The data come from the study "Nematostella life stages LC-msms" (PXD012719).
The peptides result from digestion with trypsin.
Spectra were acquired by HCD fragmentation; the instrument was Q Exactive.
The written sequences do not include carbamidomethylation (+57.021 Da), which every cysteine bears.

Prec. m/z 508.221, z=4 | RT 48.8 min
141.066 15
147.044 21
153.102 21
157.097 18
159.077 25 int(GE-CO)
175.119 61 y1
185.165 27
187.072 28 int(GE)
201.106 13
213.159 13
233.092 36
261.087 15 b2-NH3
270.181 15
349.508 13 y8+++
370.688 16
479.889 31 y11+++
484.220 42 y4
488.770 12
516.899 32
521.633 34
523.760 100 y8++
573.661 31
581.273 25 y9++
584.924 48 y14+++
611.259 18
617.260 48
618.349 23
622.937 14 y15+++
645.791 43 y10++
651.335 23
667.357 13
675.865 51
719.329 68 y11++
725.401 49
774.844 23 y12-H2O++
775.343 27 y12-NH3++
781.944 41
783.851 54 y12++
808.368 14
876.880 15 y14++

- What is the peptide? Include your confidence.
  YNGEEFEDKRYDGHDR
P(correct): 0.99
Other contenders: -

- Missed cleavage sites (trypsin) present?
  2 found, after K9 and R10.